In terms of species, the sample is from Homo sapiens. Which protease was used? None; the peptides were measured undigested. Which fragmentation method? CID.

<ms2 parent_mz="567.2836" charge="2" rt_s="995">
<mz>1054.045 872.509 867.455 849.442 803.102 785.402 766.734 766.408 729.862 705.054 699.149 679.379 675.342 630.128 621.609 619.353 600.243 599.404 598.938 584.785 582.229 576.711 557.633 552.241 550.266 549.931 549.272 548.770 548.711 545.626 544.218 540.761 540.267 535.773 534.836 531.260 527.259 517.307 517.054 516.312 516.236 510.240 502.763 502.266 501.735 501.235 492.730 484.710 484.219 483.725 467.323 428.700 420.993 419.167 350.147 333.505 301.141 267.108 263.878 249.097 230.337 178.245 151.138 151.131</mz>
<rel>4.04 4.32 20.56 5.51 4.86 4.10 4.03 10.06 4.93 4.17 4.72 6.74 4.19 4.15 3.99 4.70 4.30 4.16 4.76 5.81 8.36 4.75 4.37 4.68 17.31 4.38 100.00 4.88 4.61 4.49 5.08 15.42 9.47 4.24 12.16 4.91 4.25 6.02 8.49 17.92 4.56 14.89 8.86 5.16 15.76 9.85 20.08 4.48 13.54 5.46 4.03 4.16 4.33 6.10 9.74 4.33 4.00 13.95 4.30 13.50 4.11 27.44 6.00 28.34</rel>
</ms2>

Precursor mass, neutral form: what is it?
Taking the proton mass 1.00728 off the m/z and then multiplying by 2 gives 1132.553 Da.

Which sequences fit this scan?
EHTSYKQQL [0.99]

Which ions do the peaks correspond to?
516.312: y4
679.379: y5
766.408: y6
867.455: y7
502.763: y8++
267.108: b2
501.735: b8++
849.442: y7-H2O
249.097: b2-H2O
350.147: b3-H2O
600.243: b5-H2O
428.700: b7-H2O++
492.730: b8-H2O++

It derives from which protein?
Structural maintenance of chromosomes protein 2 (SMC2, O95347), residues 832 to 840.

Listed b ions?
b2 and b8.